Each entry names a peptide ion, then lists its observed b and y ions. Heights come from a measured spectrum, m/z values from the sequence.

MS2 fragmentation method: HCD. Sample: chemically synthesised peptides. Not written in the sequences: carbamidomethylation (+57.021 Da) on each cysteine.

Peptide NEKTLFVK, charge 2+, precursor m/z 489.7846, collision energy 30
- 147.113 | 100 y1
- 244.093 | 3 b2
- 246.181 | 52 y2
- 372.188 | 11 b3
- 393.250 | 61 y3
- 432.763 | 7 y7++
- 473.235 | 3 b4
- 506.334 | 32 y4
- 607.381 | 91 y5
- 733.388 | 5 b6
- 832.456 | 4 b7
- 864.519 | 9 y7

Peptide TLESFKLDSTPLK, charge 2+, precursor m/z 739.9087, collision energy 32
- 147.113 | 51 y1
- 215.139 | 100 b2
- 260.197 | 16 y2
- 344.182 | 27 b3
- 357.250 | 89 y3
- 431.214 | 17 b4
- 451.271 | 8 y8++
- 458.297 | 11 y4
- 511.264 | 2 b9++
- 524.805 | 4 y9++
- 545.329 | 36 y5
- 568.322 | 23 y10++
- 578.282 | 6 b5
- 632.843 | 46 y11++
- 660.356 | 33 y6
- 689.385 | 22 y12++
- 706.377 | 6 b6
- 773.440 | 52 y7
- 819.461 | 10 b7
- 901.535 | 44 y8
- 934.488 | 19 b8
- 1021.520 | 5 b9
- 1048.604 | 22 y9
- 1122.568 | 17 b10
- 1135.636 | 47 y10
- 1264.678 | 48 y11
- 1332.705 | 5 b12

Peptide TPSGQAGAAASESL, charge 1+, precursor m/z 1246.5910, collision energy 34
- 132.102 | 3 y1
- 199.108 | 42 b2
- 219.134 | 27 y2
- 286.140 | 16 b3
- 343.161 | 26 b4
- 435.209 | 22 y4
- 471.220 | 100 b5
- 506.246 | 18 y5
- 542.257 | 80 b6
- 577.283 | 8 y6
- 599.278 | 46 b7
- 670.315 | 75 b8
- 705.341 | 17 y8
- 741.353 | 64 b9
- 776.378 | 17 y9
- 812.390 | 37 b10
- 899.422 | 9 b11
- 1028.464 | 8 b12
- 1145.543 | 12 y13

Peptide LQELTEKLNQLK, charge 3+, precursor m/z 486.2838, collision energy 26
- 147.113 | 6 y1
- 242.150 | 23 b2
- 260.197 | 3 y2
- 371.193 | 6 b3
- 372.242 | 2 y6++
- 436.764 | 2 y7++
- 487.287 | 15 y8++
- 502.298 | 5 y4
- 543.830 | 20 y9++
- 608.351 | 100 y10++
- 615.382 | 9 y5
- 672.380 | 51 y11++
- 743.477 | 6 y6
- 872.520 | 3 y7
- 973.568 | 8 y8
- 1069.589 | 2 b9
- 1086.652 | 3 y9

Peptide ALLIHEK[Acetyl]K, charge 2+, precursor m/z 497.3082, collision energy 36
- 147.113 | 16 y1
- 185.128 | 72 b2
- 292.164 | 39 y4++
- 298.213 | 27 b3
- 317.218 | 60 y2
- 348.706 | 16 y5++
- 405.248 | 13 y6++
- 446.261 | 36 y3
- 461.790 | 7 y7++
- 583.320 | 100 y4
- 677.398 | 4 b6
- 696.404 | 46 y5
- 809.488 | 47 y6

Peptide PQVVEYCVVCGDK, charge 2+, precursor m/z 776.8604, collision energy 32
- 147.113 | 6 y1
- 226.119 | 100 b2
- 262.140 | 2 y2
- 319.161 | 7 y3
- 325.187 | 47 b3
- 339.168 | 2 y6++
- 424.255 | 10 b4
- 479.192 | 32 y4
- 553.298 | 7 b5
- 578.260 | 20 y5
- 677.329 | 9 y6
- 716.361 | 2 b6
- 837.359 | 14 y7
- 876.392 | 2 b7
- 975.460 | 2 b8
- 1000.423 | 22 y8
- 1129.465 | 29 y9
- 1228.534 | 35 y10
- 1327.602 | 28 y11
- 1455.661 | 3 y12

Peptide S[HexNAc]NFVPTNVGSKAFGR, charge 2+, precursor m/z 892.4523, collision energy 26
- 232.140 | 1 y2
- 379.209 | 2 y3
- 450.246 | 2 y4
- 552.230 | 3 b3
- 567.307 | 39 y11++
- 616.841 | 9 y12++
- 651.298 | 3 b4
- 690.375 | 6 y13++
- 722.394 | 8 y7
- 821.463 | 4 y8
- 935.506 | 1 y9
- 1036.553 | 2 y10
- 1133.606 | 100 y11
- 1232.675 | 7 y12
- 1379.743 | 2 y13

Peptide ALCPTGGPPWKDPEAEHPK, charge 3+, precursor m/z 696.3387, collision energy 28
- 185.128 | 9 b2
- 244.166 | 6 y2
- 345.159 | 23 b3
- 381.224 | 2 y3
- 404.203 | 3 y7++
- 581.304 | 2 y5
- 715.857 | 5 y12++
- 744.367 | 2 y13++
- 772.878 | 6 y14++
- 807.400 | 13 y7
- 823.402 | 5 y15++
- 853.896 | 1 b16++
- 871.928 | 100 y16++
- 922.427 | 4 y8
- 951.944 | 26 y17++

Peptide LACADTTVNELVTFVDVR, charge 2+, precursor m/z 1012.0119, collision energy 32
- 175.119 | 21 y1
- 185.128 | 11 b2
- 274.187 | 100 y2
- 345.159 | 32 b3
- 389.214 | 25 y3
- 488.283 | 13 y4
- 531.223 | 6 b5
- 635.351 | 26 y5
- 736.399 | 69 y6
- 804.417 | 4 y14++
- 835.467 | 38 y7
- 948.551 | 43 y8
- 1075.472 | 5 b10
- 1077.594 | 28 y9
- 1191.637 | 99 y10
- 1290.705 | 59 y11
- 1391.753 | 51 y12
- 1492.801 | 38 y13
- 1607.828 | 31 y14
- 1678.865 | 15 y15

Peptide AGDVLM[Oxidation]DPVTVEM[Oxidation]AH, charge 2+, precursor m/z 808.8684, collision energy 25
- 156.077 | 21 y1
- 227.114 | 10 y2
- 244.093 | 63 b3
- 343.161 | 82 b4
- 374.149 | 21 y3
- 450.218 | 5 y8++
- 456.245 | 65 b5
- 503.192 | 54 y4
- 507.732 | 2 y9++
- 581.249 | 10 y10++
- 602.260 | 24 y5
- 603.281 | 45 b6
- 637.791 | 41 y11++
- 687.326 | 10 y12++
- 703.308 | 50 y6
- 718.308 | 53 b7
- 773.350 | 2 y14++
- 802.376 | 6 y7
- 815.360 | 2 b8
- 899.429 | 100 y8
- 914.429 | 16 b9
- 1014.456 | 62 y9
- 1015.477 | 20 b10
- 1114.545 | 5 b11
- 1161.491 | 56 y10
- 1243.588 | 2 b12
- 1274.576 | 29 y11
- 1461.660 | 2 b14